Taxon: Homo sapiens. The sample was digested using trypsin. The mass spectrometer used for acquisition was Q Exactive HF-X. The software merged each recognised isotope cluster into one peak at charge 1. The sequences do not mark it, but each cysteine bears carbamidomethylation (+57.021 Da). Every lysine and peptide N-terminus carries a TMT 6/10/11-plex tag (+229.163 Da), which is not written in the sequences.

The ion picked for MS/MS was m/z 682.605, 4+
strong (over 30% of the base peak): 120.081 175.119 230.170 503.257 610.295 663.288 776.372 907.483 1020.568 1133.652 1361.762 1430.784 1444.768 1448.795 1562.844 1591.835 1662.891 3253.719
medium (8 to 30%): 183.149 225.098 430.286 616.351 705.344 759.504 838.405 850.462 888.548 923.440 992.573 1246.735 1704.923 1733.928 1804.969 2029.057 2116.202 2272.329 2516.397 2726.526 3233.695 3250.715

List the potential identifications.
EVGTPHGIILDSVDAAFICPGSSR
Probability correct: 0.99

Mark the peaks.
m/z 175.12: y1
m/z 503.26: y5
m/z 663.29: y6
m/z 776.37: y7
m/z 923.44: y8
m/z 616.35: b4
m/z 850.46: b6
m/z 907.48: b7
m/z 1020.57: b8
m/z 1133.65: b9
m/z 1246.74: b10
m/z 1361.76: b11
m/z 1448.80: b12
m/z 1662.89: b14
m/z 1733.93: b15
m/z 1804.97: b16
m/z 1430.78: b12-H2O
m/z 430.29: a2
m/z 992.57: a8
m/z 120.08: immonium F
m/z 230.17: tag ion

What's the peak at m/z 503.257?
The ion at m/z 503.257 is y5, corresponding to the last 5 residues (PGSSR), charge 1+.